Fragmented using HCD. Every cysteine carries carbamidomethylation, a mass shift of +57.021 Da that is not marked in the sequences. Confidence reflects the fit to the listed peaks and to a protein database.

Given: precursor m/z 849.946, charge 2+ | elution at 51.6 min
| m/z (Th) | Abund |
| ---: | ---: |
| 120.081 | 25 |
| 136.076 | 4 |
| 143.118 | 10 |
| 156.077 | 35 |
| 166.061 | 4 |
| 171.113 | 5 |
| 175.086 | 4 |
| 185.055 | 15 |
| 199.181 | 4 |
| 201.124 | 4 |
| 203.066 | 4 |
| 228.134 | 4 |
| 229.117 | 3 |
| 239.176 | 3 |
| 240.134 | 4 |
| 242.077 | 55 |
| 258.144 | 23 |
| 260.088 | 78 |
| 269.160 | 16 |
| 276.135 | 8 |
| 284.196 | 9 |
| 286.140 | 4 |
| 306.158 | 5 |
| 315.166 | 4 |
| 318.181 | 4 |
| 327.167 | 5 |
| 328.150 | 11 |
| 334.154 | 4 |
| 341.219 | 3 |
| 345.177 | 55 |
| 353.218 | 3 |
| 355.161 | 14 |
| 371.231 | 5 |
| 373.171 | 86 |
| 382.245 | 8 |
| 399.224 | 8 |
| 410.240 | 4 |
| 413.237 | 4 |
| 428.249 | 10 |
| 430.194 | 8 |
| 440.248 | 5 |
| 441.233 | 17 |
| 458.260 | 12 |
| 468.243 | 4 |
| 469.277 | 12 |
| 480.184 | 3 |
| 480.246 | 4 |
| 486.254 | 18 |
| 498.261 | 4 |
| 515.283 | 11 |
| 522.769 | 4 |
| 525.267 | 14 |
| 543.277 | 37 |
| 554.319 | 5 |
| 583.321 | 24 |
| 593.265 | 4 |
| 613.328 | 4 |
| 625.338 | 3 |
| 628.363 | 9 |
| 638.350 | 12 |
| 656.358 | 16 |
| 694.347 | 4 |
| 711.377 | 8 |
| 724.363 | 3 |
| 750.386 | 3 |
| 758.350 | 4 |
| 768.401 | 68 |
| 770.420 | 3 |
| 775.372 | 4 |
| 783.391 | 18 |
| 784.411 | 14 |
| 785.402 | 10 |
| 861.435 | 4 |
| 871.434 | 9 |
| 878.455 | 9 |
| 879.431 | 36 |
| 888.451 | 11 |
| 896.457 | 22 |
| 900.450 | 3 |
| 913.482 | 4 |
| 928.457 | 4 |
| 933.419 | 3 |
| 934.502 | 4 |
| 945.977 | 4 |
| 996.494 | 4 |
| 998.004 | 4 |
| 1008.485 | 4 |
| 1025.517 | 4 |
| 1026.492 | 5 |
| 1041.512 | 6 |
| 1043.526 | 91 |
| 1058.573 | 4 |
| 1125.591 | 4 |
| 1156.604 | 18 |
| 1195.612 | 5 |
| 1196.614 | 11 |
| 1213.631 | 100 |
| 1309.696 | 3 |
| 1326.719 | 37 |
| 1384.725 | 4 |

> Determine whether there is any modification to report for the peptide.
Negative.

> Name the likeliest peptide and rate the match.
DSGLLGLFQGQNSLLH - 0.99

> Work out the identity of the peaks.
y1+ (156.077), y2+ (269.160), y3+ (382.245), y4+ (469.277), y5+ (583.321), y6+ (711.377), y7+ (768.401), y8+ (896.457), y9+ (1043.526), y10+ (1156.604), y11+ (1213.631), y12+ (1326.719), b2+ (203.066), b3+ (260.088), b4+ (373.171), b5+ (486.254), b6+ (543.277), b7+ (656.358), y6-NH3+ (694.347), y7-H2O+ (750.386), y8-H2O+ (878.455), y8-NH3+ (879.431), y9-H2O+ (1025.517), y9-NH3+ (1026.492), y11-H2O+ (1195.612), y11-NH3+ (1196.614), y12-NH3+ (1309.696), b2-H2O+ (185.055), b3-H2O+ (242.077), b4-H2O+ (355.161), b5-H2O+ (468.243), b6-H2O+ (525.267), b7-H2O+ (638.350), b9-H2O+ (913.482), a4+ (345.177), a5+ (458.260), a6+ (515.283), a7+ (628.363), GL-CO internal (143.118), GL internal (171.113), SL internal (201.124), SGL-H2O internal (240.134), SGL internal (258.144), FQ internal (276.135), GLL internal (284.196), NSL internal (315.166), GLF internal (318.181), GLLG internal (341.219), SGLL internal (371.231), NSLL internal (428.249), immonium F (120.081)

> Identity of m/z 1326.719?
It is y12+ at m/z 1326.719: the last 12 residues (LGLFQGQNSLLH), charge 1+.